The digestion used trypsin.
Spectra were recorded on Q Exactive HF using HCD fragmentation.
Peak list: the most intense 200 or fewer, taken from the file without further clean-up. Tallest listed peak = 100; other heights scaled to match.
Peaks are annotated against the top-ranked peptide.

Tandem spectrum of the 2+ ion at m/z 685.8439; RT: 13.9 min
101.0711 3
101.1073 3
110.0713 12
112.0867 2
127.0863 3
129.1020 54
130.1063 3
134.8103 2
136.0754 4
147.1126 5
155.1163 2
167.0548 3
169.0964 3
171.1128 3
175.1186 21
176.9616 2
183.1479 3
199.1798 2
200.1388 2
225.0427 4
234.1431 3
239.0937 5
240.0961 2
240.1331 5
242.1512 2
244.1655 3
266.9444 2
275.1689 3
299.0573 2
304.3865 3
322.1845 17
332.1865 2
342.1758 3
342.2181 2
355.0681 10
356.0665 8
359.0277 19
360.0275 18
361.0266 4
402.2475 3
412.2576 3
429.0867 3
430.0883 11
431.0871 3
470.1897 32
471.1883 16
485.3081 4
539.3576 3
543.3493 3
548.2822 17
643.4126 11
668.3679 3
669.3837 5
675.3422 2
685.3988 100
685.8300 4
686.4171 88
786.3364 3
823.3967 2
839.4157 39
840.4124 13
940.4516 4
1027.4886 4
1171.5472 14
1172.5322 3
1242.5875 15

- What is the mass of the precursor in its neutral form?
  1369.673 Da; that is (m/z − 1.00728) times 2.

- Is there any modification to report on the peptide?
  No, none to report.

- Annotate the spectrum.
  * 101.1073 = a1
* 110.0713 = imm(H)
* 112.0867 = imm(R-NH3)
* 175.1186 = y1
* 200.1388 = b2
* 240.1331 = b3-NH3
* 322.1845 = y2
* 548.2822 = y4
* 823.3967 = b9
* 839.4157 = y7
* 840.4124 = y7 isotope
* 940.4516 = y8
* 1027.4886 = y9
* 1171.5472 = y11
* 1242.5875 = y12

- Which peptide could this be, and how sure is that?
  KAGSSTPGHPEFR
Posterior probability: 99%
Other candidates: n/a